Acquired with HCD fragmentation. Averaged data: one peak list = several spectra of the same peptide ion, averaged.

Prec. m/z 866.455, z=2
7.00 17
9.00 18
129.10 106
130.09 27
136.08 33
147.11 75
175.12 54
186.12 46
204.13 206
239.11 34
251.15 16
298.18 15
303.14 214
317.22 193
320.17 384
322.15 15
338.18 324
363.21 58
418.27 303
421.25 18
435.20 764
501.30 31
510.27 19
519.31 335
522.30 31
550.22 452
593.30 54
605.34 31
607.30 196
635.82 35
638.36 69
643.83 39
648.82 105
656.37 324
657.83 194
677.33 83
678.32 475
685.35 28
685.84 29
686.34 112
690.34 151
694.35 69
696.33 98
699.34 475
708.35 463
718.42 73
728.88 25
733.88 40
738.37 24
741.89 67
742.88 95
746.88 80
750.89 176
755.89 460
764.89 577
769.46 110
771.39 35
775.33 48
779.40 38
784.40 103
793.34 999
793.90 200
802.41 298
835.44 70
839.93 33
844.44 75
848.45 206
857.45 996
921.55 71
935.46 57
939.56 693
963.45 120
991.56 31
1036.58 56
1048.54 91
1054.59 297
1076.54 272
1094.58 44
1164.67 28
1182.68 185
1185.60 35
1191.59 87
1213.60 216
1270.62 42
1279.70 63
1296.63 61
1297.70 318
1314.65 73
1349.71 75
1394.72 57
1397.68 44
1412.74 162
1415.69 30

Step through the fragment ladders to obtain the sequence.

Precursor: m/z 866.455; charge: 2+; neutral mass: 1730.895 Da.

The y ladder begins at 19.018 (water plus a proton) and is read from the C-terminus:
y1 147.11: +128.09 = K
y2 204.13: +57.02 = G
y3 317.22: +113.09 = L/I
y4 418.27: +101.05 = T
y5 519.31: +101.04 = T
y6 656.37: +137.06 = H
y7 769.46: +113.09 = L/I
y9 939.56: +170.10 = a gap consistent with A + V, or G + L/I
y10 1054.59: +115.03 = tentatively D
y11 1182.68: +128.09 = K
y12 1297.70: +115.02 = D
y13 1412.74: +115.04 = tentatively D
Last y ion to whole peptide (MH+): 319.16 = a gap consistent with R + Y

In the b series, reading runs from the N-terminus and begins at a proton (1.007):
b2 320.17: +319.16 = a gap consistent with R + Y
b3 435.20: +115.03 = tentatively D
b4 550.22: +115.02 = D
b5 678.32: +128.10 = K
b6 793.34: +115.02 = tentatively D
b8 963.45: +170.11 = a gap consistent with A + V, or G + L/I
b9 1076.54: +113.09 = L/I
b10 1213.60: +137.06 = H
b11 1314.65: +101.05 = T
b12 1415.69: +101.04 = T
What remains between the final b ion and the whole peptide (MH+, less water)? 298.20 = a stretch that the mass alone does not identify

What the steps support is <gap 319.16><gap 115.03>DK<gap 115.02><gap 170.11>LHTTLGK; they leave the rest open. L = Leu or Ile.

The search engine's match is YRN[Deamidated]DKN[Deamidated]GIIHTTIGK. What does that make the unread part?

319.16: YR, 319.164 by calculation
115.03: N[Deamidated], 115.027 by calculation
115.02: N[Deamidated], 115.027 by calculation
170.11: GI, 170.106 by calculation
The peptide's calculated mass is 1730.895 Da.

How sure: 99%
Matched peaks:
  793.34 b6
  857.45 precursor-H2O++
  435.20 b3
  939.56 y9
  764.89 b13++
  699.34 b12-H2O++
  678.32 b5
  708.35 b12++
  755.89 b13-H2O++
  550.22 b4
  320.17 b2
  519.31 y5
  656.37 y6
  1297.70 y12
  418.27 y4
  1054.59 y10
  1076.54 b9
  1213.60 b10
  303.14 b2-NH3
  204.13 y2
  607.30 b10++
  657.83 b11++
  317.22 y3
  1182.68 y11
  1412.74 y13
  963.45 b8
  769.46 y7
  129.10 y1-H2O
  648.82 b11-H2O++
  784.40 b14-H2O++
  1048.54 a9
  147.11 y1
  1314.65 b11
  921.55 y9-H2O
  638.36 y6-H2O
  1279.70 y12-H2O
  1296.63 b11-H2O
  1394.72 y13-H2O
  935.46 a8
  1036.58 y10-H2O
  775.33 b6-H2O
  186.12 y2-H2O
  1397.68 b12-H2O
  1185.60 a10
  239.11 internal HT
  136.08 immonium Y
  501.30 y5-H2O
  1415.69 b12
  1164.67 y11-H2O
  130.09 y1-NH3
  421.25 internal GIIH
  251.15 internal IH